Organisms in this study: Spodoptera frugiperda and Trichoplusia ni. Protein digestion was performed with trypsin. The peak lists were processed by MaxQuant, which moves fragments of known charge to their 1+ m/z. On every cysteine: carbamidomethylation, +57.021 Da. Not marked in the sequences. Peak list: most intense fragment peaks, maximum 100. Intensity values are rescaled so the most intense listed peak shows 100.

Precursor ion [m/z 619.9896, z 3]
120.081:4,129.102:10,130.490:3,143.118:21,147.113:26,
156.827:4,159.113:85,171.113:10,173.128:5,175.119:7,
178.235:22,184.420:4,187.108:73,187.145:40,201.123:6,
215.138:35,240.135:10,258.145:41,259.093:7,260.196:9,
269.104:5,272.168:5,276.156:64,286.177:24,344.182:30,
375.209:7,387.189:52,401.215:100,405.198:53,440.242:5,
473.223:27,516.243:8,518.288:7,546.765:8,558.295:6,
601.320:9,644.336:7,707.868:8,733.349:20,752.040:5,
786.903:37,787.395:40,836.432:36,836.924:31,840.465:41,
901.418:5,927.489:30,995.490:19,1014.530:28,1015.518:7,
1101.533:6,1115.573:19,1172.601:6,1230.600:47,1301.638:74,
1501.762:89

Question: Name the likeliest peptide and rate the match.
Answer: SVVASLADTSSPVKDPER
Certainty: firm, 99%

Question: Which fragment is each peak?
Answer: int(VA-CO) (143.118), a(2) (159.113), int(VA) (171.113), int(SL-CO) (173.128), y(1) (175.119), b(2) (187.108), int(SL) (201.123), int(VAS-H2O) (240.135), int(VAS) (258.145), b(3) (286.177), int(SLAD) (387.189), y(3) (401.215), y(4) (516.243), y(10)^2 (558.295), y(5) (644.336), y(13)^2 (707.868), y(15)^2 (786.903), y(16)^2 (836.432), y(7) (840.465), y(8) (927.489), y(9) (1014.530), b(12) (1115.573), y(11) (1230.600), y(12) (1301.638), y(14) (1501.762)

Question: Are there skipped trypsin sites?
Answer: The peptide has 1, after K14.

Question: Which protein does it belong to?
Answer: Neurobeachin isoform X1 (LOC113502961, A0A7E5WIJ5, Trichoplusia ni), residues 1697 to 1714.

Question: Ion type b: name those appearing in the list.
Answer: b2, b3 and b12.

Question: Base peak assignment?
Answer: m/z 401.215 is labelled y(3), which refers to the last 3 residues (PER), charge 1+.